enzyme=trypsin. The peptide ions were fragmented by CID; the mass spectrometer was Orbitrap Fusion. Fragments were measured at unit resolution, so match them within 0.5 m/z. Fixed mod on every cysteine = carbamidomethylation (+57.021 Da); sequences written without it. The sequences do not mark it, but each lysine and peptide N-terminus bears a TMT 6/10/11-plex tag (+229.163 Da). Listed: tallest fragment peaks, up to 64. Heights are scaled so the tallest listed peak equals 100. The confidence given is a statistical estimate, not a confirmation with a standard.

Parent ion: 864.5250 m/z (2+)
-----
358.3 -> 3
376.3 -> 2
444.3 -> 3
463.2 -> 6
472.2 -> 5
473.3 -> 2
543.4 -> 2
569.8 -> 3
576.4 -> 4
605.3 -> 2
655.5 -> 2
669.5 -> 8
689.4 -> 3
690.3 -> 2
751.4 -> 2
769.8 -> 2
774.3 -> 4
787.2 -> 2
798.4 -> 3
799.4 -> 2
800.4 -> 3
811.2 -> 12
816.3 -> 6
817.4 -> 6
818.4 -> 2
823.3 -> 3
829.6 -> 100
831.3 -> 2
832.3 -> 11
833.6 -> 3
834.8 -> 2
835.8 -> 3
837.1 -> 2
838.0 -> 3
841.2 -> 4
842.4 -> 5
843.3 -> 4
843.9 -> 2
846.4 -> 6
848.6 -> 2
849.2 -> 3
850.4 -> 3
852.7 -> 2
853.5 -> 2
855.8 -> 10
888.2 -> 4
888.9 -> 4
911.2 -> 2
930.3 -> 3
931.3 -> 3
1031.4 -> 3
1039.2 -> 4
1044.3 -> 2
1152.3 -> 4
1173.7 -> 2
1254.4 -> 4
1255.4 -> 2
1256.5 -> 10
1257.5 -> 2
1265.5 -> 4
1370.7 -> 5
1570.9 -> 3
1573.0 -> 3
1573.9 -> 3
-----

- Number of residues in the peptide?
  Residue count: 11.

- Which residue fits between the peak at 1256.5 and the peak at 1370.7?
  The interval measures 114.2 and matches asparagine (N), residue mass 114.0.

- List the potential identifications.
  {"QNPQTLQLISK": "firm"}

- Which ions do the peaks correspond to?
  y1 (376.3) | y2 (463.2) | y3 (576.4) | y4 (689.4) | y6 (930.3) | y9 (1256.5) | y10 (1370.7) | b2 (472.2) | b5 (798.4) | b7 (1039.2) | b9 (1265.5) | y5-NH3 (800.4) | a2 (444.3) | b2 iso1 (473.3) | y9 iso1 (1257.5)

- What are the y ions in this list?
  y1, y2, y3, y4, y6, y9 and y10.

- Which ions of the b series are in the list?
  b2, b5, b7 and b9.

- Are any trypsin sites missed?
  Count: 0.

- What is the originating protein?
  Mediator of RNA polymerase II transcription subunit 17 (MED17, Q9NVC6), residues 139 to 149.